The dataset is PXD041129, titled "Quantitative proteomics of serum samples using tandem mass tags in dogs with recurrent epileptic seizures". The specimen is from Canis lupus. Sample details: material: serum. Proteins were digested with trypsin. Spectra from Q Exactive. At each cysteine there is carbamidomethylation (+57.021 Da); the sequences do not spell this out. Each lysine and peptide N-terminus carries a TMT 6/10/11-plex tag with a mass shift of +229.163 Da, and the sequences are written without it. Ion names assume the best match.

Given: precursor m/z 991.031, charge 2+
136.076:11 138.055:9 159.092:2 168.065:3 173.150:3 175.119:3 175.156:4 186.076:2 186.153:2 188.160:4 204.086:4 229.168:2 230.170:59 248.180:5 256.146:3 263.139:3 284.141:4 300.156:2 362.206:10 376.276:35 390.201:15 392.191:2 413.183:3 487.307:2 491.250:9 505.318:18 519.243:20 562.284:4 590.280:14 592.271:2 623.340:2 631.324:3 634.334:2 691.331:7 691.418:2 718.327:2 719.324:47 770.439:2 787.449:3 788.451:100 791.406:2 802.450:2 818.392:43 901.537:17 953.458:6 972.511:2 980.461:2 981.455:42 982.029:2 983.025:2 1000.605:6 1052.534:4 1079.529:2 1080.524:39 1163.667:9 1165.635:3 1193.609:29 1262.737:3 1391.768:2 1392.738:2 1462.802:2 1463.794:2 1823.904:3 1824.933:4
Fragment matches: 376.276 y1, 505.318 y2, 788.451 y4, 901.537 y5, 1000.605 y6, 1163.667 y7, 1262.737 y8, 1391.768 y9, 1462.802 y10, 390.201 b1, 519.243 b2, 590.280 b3, 719.324 b4, 818.392 b5, 981.455 b6, 1080.524 b7, 1193.609 b8, 487.307 y2-H2O, 770.439 y4-H2O, 362.206 a1, 491.250 a2, 562.284 a3, 691.331 a4, 953.458 a6, 1052.534 a7, 982.029 prec-H2O++, 256.146 internal PW-CO, 263.139 internal VY, 284.141 internal PW, 300.156 internal AEV, 413.183 internal PWE, 136.076 imm(Y), 159.092 imm(W), 230.170 cleaved tag, 1463.794 y10 13C
Peptide call: CEAEVYVIPWEK
Estimated probability: 0.99
Mods: only the fixed ones
Elemental formula: C86[13C]8H143N17[15N]2O25S
Cleavages seen: 10 of 11
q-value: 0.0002
Observed mass: 1980.047 Da
Stretches of unproven order: P9-W10